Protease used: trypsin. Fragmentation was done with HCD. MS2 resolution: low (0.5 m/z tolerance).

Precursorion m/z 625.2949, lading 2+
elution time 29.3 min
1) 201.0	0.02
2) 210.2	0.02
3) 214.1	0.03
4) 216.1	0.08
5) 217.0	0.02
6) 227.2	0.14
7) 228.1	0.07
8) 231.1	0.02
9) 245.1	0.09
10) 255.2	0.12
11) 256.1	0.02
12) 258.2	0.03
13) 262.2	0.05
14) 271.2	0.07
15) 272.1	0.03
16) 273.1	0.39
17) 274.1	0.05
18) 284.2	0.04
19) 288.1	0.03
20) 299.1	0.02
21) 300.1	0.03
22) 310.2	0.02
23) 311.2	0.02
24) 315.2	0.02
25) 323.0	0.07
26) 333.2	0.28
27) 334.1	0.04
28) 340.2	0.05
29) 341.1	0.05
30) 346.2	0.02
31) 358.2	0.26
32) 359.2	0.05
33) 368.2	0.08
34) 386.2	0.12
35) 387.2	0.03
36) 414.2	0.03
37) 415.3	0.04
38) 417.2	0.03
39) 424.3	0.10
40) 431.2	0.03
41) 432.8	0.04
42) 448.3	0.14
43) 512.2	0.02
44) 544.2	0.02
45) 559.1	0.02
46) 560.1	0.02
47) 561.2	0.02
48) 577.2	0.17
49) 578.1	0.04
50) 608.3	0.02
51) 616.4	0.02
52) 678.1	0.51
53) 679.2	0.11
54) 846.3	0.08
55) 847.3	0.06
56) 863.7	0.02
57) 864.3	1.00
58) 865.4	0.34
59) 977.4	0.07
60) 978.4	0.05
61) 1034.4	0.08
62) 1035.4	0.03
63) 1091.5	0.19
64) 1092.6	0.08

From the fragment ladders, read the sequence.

The 2+ precursor ion, m/z 625.2949, has neutral mass 1248.575 Da.

y series read C-terminus first; origin at water plus a proton (19.018):
y2 262.2: +243.2 = a gap that could be D + K/Q, or E + N, or G + W, or R + S
y3 333.2: +71.0 = A
y4 448.3: +115.1 = D
y5 577.2: +128.9 = E
y6 678.1: +100.9 = T
y7 864.3: +186.2 = W
y8 977.4: +113.1 = L/I
y9 1034.4: +57.0 = G
y10 1091.5: +57.1 = G
What remains between the final y ion and the whole peptide (MH+)? 158.1 = a gap that could be A + S, or G + T

b series from the N-terminal end, starting value H+ (1.007):
b? 216.1: +215.1 = a gap that could be K/Q + S, or N + T
b? 273.1: +57.0 = G
b? 386.2: +113.1 = L/I

These steps get as far as (158.1 Da)GGLWTEDA(243.2 Da), leaving the gaps open. Read L as L or I.

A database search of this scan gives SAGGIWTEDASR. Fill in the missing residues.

SA weighs 158.069, for the gap of 158.1.
SR weighs 243.133, for the gap of 243.2.
Whole peptide: calculated 1248.573 Da, measured 1248.575.

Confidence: 99%
Fragment ions: y2+ = 262.2 | y3+ = 333.2 | y4+ = 448.3 | y5+ = 577.2 | y6+ = 678.1 | y7+ = 864.3 | y8+ = 977.4 | y9+ = 1034.4 | y10+ = 1091.5 | b3+ = 216.1 | b4+ = 273.1 | b5+ = 386.2 | y3-H2O+ = 315.2 | y4-NH3+ = 431.2 | y7-H2O+ = 846.3 | b4-H2O+ = 255.2 | b5-H2O+ = 368.2 | a5+ = 358.2 | a4+ or y2-NH3+ = 245.1 | b5+ iso1 = 387.2 | y5+ iso1 = 578.1 | y6+ iso1 = 679.2 | y7+ iso1 = 865.4 | y8+ iso1 = 978.4 | y9+ iso1 = 1035.4 | y10+ iso1 = 1092.6